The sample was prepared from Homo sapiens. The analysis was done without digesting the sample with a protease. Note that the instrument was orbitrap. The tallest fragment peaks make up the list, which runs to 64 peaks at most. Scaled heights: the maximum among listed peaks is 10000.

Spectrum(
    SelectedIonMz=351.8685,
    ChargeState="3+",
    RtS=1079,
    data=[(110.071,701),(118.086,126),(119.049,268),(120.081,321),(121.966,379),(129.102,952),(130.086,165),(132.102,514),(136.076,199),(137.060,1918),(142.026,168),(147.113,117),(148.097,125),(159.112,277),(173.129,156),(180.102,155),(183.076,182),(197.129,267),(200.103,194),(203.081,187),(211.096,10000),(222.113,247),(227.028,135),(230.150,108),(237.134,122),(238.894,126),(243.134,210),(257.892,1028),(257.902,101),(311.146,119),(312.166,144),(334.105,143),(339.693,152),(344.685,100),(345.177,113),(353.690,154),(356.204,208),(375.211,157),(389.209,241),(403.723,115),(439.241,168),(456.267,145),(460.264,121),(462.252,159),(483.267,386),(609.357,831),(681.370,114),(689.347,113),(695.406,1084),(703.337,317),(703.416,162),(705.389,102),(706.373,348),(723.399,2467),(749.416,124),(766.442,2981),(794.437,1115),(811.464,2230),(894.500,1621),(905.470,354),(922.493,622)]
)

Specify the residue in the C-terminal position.
Leucine or isoleucine, written L/I.

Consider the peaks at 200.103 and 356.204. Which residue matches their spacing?
The distance between the peaks is 156.101, which fits the residue mass of arginine (R), 156.101.

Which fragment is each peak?
y1	132.102
b2-NH3	183.076
b2	200.103
y2-NH3	243.134
b6-NH3^2	353.690
b3	356.204
b7-NH3^2	389.209
internal-PRNA	439.241
y8-NH3^2	483.267
b5	609.357
y6-NH3	681.370
a6	695.406
b6-H2O	705.389
b6-NH3	706.373
b6	723.399
a7	766.442
b7	794.437
a8	894.500
b8-NH3	905.470
b8	922.493

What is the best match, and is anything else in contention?
AQRPRNAQL 99%